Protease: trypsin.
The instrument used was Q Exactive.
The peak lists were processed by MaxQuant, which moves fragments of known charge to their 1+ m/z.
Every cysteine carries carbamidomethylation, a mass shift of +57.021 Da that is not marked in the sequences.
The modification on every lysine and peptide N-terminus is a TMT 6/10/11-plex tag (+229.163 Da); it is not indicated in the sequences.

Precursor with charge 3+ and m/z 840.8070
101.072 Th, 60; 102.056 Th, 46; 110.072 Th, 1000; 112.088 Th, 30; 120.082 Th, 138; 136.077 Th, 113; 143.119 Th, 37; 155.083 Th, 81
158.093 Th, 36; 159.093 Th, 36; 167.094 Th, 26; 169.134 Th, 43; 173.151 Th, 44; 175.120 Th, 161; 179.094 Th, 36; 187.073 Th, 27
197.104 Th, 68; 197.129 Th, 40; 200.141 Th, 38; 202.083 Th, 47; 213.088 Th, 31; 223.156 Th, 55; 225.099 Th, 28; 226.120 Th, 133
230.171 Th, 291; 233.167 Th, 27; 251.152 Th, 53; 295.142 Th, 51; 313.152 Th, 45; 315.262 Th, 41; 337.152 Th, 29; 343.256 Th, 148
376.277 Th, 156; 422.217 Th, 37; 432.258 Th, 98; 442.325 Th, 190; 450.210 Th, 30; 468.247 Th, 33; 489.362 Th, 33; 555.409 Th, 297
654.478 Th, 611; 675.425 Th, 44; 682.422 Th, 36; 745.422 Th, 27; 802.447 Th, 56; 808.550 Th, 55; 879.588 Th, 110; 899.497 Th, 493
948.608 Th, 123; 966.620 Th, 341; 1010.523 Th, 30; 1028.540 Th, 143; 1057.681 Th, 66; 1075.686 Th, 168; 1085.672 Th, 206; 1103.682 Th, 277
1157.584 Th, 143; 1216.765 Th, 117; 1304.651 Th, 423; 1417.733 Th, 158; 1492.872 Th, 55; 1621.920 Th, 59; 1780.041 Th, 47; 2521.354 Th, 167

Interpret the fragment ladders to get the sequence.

Neutral mass 2519.399 Da (precursor m/z 840.8070, 3+).

y ladder as read from the C-terminus, with water plus a proton (19.018) as the base:
y1 175.120: +156.102 = R
y 432.258: +257.138 = a gap that fits R + T (order open)
y 745.422: +313.164 = a stretch that the mass alone does not identify
y 802.447: +57.025 = G
y 899.497: +97.050 = P
y 1028.540: +129.043 = E
y 1157.584: +129.044 = E
y 1304.651: +147.067 = F
y 1417.733: +113.082 = L/I
Whole peptide (MH+) minus the last y ion: 1102.67 = a stretch that the mass alone does not identify

With a proton (1.007) as the starting point, the b ladder from the N-terminus reads:
b1 343.256: +342.249 = L/I with the terminal +229.16
b2 442.325: +99.069 = V
b3 555.409: +113.084 = L/I
b4 654.478: +99.069 = V
b6 808.550: +154.072 = a gap that fits G + P (order open)
b7 879.588: +71.038 = A
b8 966.620: +87.032 = S
b9 1103.682: +137.062 = H
b10 1216.765: +113.083 = L/I
b12 1492.872: +276.107 = a gap that fits E + F (order open)
b13 1621.920: +129.048 = E

The steps fix LVLV<154.072>ASHLFEEPG<313.164><257.138>R, where a mass stands for residues that they leave open. I and L are not distinguished.

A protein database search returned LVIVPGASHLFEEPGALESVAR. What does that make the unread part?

PG accounts for the 154.072 gap (calc. 154.074).
ALE accounts for the 313.164 gap (calc. 313.164).
SVA accounts for the 257.138 gap (calc. 257.138).
Whole peptide: calculated 2519.395 Da, measured 2519.399.

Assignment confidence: 99%
Marked peaks: Imm-E 102.056, Imm-H 110.072, Imm-R-NH3 112.088, Imm-F 120.082, internal PG 155.083, y1-NH3 158.093, internal VP-CO 169.134, y1 175.120, internal SH-CO 197.104, internal VP 197.129, internal HL-CO 223.156, internal SH 225.099, internal PGA 226.120, cleaved tag 230.171, internal HL 251.152, internal PGAS 313.152, a1 315.262, b1 343.256, y4 432.258, b2 442.325, internal PGASH 450.210, internal PGALE 468.247, b3 555.409, b4 654.478, b11++ 682.422, y7 745.422, y8 802.447, b6 808.550, b7 879.588, y9 899.497, b8-H2O 948.608, b8 966.620, y10-H2O 1010.523, y10 1028.540, a9 1075.686, b9-H2O 1085.672, b9 1103.682, y11 1157.584, b10 1216.765, y12 1304.651, y13 1417.733, b12 1492.872, b13 1621.920